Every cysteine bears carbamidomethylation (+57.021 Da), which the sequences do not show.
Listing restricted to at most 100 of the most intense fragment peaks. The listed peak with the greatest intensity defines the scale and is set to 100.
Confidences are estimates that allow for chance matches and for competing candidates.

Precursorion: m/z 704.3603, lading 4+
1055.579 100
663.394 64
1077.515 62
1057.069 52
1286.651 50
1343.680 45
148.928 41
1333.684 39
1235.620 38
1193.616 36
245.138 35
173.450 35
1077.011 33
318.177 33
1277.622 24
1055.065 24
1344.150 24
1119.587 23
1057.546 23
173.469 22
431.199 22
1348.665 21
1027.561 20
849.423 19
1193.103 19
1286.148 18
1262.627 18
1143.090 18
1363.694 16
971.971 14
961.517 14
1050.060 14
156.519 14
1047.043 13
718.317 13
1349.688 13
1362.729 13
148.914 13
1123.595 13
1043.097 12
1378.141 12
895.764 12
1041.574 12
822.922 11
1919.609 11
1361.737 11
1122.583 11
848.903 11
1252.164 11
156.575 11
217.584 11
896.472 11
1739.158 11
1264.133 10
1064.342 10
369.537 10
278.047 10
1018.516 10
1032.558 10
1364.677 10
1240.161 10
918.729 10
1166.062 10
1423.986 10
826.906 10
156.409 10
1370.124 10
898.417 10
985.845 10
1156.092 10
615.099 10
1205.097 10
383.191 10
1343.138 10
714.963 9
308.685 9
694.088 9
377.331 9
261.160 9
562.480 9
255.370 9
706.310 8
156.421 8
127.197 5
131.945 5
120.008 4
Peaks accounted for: 318.177 is y3 +GNK, 245.138 is z2 +NK, 431.199 is z4 +EG, 718.317 is z7 +DAT, 848.903 is z16++, 1077.011 is z21++, 1343.138 is z25++, 663.394 is c5, 961.517 is c8 +NPS, 1032.558 is c9 +A, 1119.587 is c10 +S, 1343.680 is c12 +HS, 822.922 is c15++ +DSV, 1193.103 is c22++, 1286.148 is c24++ +EG, 895.764 is c25+++ +N, 1077.515 is z21++ iso1, 1286.651 is c24++ iso1
Rank 1: LYNVRNPSASHSDSVLVQIDATEGNK
Posterior probability: 90%
Mods: none; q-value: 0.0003; Protein match: Intermembrane lipid transfer protein VPS13C (Vps13c, Q8BX70); Protein positions: 2507-2532; Observed mass: 2813.412 Da

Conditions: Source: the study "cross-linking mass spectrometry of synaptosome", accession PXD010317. organism=Mus musculus. Conditions of this sample: run type: fraction series; strain: C57BL/6; material: cerebellum; extract: synaptosome fraction; treatment: DSSO cross-linking; fraction: SCX fraction 18. Peptides were generated by digestion with trypsin. MS2 spectra: ETD, acquired on LTQ Orbitrap Elite.